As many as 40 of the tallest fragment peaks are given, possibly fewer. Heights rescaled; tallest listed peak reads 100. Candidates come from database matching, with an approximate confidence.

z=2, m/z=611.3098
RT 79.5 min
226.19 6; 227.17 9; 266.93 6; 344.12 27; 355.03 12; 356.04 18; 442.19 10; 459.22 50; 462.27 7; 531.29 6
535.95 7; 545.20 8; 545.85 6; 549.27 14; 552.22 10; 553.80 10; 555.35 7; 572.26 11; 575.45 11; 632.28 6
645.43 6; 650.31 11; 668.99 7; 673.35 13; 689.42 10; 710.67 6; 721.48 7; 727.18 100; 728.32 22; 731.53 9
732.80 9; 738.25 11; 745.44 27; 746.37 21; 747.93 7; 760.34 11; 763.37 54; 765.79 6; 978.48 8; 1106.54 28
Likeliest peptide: LSNFSTISQQP (prob. 0.99)
Molecular formula: C53H84N14O19
Calculated mass: 1220.6037 Da
Backbone bonds with an ion: 6 of 10
Protein match: Anthranilate phosphoribosyltransferase (trp4, O60122)
Residues: 344-354
Protein's organism: Schizosaccharomyces pombe
Precursor neutral mass: 1220.605 Da
Fragment assignments:
226.19 y2-H2O
227.17 y2-NH3
442.19 y4-NH3
459.22 y4
462.27 b4
531.29 b5-H2O
549.27 b5
555.35 y5-NH3
572.26 y5
632.28 b6-H2O
650.31 b6
673.35 y6
745.44 b7-H2O
760.34 y7
763.37 b7
978.48 b9
1106.54 b10

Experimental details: Species sampled: Schizosaccharomyces pombe OY26. Experimental condition: strain: oy26; material: whole cell lysate; extract: in-gel digest with GluC. Digestion of the proteins employed Glu-C. Acquired on LTQ Orbitrap Elite with CID. Fragments were measured at unit resolution, so match them within 0.5 m/z.